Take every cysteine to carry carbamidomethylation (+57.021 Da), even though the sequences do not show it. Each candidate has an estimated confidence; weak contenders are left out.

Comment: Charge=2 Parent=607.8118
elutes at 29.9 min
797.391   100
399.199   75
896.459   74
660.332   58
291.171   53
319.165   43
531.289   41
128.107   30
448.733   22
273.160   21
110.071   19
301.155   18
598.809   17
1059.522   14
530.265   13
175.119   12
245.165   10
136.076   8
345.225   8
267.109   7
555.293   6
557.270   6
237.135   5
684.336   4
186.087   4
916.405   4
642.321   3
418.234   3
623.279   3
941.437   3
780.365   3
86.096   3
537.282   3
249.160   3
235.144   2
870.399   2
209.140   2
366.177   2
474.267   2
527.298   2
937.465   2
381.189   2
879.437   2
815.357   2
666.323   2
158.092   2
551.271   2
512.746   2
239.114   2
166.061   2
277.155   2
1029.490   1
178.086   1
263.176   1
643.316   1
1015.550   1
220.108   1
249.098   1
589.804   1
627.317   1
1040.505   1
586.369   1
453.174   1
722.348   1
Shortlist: {"[Acetyl]-LYVHEGEAVR": "75%"}
What each peak is:
86.096: Imm-L/I
110.071: Imm-H
128.107: a1
136.076: Imm-Y
158.092: y1-NH3
175.119: y1
209.140: VH-CO internal
237.135: VH internal
239.114: HE-CO internal
249.098: HE-H2O internal
267.109: HE internal
291.171: a2
301.155: b2-H2O
319.165: b2
345.225: y3
366.177: VHE internal
399.199: y7++
418.234: b3
448.733: y8++
453.174: HEGE internal
474.267: y4
527.298: a4
530.265: y9++
531.289: y5
537.282: b4-H2O
555.293: b4
598.809: precursor-H2O++
642.321: y6-H2O
660.332: y6
666.323: b5-H2O
684.336: b5
780.365: y7-NH3
797.391: y7
870.399: b7
879.437: y8-NH3
896.459: y8
941.437: b8
1040.505: b9
1059.522: y9

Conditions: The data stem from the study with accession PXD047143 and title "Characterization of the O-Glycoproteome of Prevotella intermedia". Taxon: Prevotella intermedia ATCC 25611 = DSM 20706. The sample: strain: ATCC 25611. Digestion protease: trypsin. Mass spectrometer: Orbitrap Fusion Lumos.